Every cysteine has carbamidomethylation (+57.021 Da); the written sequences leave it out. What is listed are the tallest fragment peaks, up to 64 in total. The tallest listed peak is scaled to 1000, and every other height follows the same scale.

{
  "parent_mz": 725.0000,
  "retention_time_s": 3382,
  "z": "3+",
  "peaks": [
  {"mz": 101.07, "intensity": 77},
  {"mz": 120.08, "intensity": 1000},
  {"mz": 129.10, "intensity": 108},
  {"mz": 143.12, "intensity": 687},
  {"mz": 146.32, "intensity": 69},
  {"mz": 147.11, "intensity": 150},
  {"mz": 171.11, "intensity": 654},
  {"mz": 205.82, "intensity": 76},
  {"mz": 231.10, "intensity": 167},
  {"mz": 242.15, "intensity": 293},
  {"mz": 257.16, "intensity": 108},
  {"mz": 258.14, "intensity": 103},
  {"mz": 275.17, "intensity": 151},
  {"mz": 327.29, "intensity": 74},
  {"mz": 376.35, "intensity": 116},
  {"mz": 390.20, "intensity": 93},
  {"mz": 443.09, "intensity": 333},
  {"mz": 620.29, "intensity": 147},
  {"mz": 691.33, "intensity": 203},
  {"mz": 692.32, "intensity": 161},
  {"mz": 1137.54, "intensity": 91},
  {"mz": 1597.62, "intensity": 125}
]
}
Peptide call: AVAVETEEFAQCFATEDQK
Confidence: 90%
Modifications: only the fixed ones
Elemental formula: C93H141N23O35S
Share of listed intensity explained: 79%
Precursor neutral mass: 2171.978 Da
Order taken from the database: A1-V2, V4-F13, T15-E16
Assignments:
ion	m/z
immonium Q	101.07
immonium F	120.08
y1-H2O	129.10
a2	143.12
y1	147.11
b2	171.11
ET internal	231.10
b3	242.15
y2-H2O	257.16
y2-NH3	258.14
y2	275.17
y3	390.20
y5	620.29
y6	691.33

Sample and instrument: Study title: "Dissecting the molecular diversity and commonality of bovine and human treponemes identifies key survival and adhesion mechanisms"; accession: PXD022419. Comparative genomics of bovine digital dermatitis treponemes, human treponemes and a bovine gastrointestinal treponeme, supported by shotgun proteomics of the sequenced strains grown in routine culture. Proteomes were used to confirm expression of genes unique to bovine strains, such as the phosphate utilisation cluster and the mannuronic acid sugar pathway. The sample: material: cell pellet. Protease for the digest: trypsin. Data were collected on Q Exactive.